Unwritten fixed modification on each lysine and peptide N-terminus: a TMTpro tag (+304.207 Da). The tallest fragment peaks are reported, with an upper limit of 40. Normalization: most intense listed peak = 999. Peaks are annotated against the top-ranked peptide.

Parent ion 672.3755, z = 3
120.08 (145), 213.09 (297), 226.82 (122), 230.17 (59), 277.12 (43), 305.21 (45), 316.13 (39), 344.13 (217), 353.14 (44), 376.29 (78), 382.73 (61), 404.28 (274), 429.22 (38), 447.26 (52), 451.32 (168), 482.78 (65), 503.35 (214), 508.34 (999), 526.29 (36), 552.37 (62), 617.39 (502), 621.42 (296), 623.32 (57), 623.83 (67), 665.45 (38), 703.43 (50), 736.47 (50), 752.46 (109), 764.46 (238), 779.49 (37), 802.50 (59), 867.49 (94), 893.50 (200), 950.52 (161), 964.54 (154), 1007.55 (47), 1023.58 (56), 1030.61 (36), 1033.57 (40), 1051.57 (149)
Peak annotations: y1 451.32, y2 508.34, y3 621.42, y4 752.46, y5 867.49, y6 964.54, y6^2 482.78, b1 404.28, b2 503.35, b3 617.39, b4 764.46, b5 893.50, b6 950.52, b7 1051.57, b7-H2O 1033.57, a1 376.29, a4 736.47, a7 1023.58, int. PD 213.09, int. FE 277.12, int. PDM 344.13, Imm-F 120.08, cleaved tag 305.21
Best hit: VVNFEGTPDMIGK
Reliability: confident, 99%
Next best: none found
Explained intensity: 84% | Backbone bonds with an ion: 12 of 12 | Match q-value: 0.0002 | Neutral mass: 2014.105 Da | Stretches of unproven order: none
Apparently also in the isolation window: LGDIVVEAHNITK [z=3] - y2 552.37, y3 665.45, b4 703.43, y4 779.49, b5 802.50, b7 1030.61

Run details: Protein digestion was performed with trypsin. Data were collected on Orbitrap Fusion Lumos.